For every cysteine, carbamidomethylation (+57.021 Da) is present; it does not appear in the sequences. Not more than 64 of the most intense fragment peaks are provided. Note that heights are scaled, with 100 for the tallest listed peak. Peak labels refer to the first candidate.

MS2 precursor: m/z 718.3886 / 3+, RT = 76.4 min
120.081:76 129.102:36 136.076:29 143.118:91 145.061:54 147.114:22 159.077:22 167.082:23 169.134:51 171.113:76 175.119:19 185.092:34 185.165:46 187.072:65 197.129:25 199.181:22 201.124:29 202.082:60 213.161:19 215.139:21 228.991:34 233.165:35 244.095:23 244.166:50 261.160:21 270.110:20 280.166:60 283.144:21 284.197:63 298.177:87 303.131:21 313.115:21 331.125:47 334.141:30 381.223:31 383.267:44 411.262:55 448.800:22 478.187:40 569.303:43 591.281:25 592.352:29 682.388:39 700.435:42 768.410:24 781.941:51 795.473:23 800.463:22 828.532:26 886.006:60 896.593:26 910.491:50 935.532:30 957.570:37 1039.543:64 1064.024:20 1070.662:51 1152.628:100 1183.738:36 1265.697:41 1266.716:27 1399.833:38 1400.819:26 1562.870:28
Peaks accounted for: y1 (147.11), y2 (244.17), y3 (381.22), y5 (569.30), y6 (682.39), y7 (795.47), y8 (910.49), y9 (1039.54), y10 (1152.63), y11 (1265.70), y14 (1562.87), y14^2 (781.94), b2 (145.06), b3 (202.08), b4 (331.13), b5 (478.19), b6 (591.28), y1-H2O (129.10), b4-H2O (313.12), a4 (303.13), internal GGE (244.10), internal IPS-H2O (280.17), internal IPS (298.18), internal GEF (334.14), internal IPSL (411.26), F immonium (120.08)
Interpretation: SGGEFIPSLILEDIISTHPK, 0.99
Molecular formula: C98H157N23O31; Calculated mass: 2152.1416 Da; Precursor error: +1.1 ppm; Intensity explained: 47%; Cleavages seen: 15 of 19; Order taken from the database: S1-G2, P7-L9, S16-T17

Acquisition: Experimental condition: organism: Metallosphaera javensis; material: whole cells; treatment: none (host monoculture). The proteins underwent trypsin digestion. Acquisition: HCD on Orbitrap Exploris 480.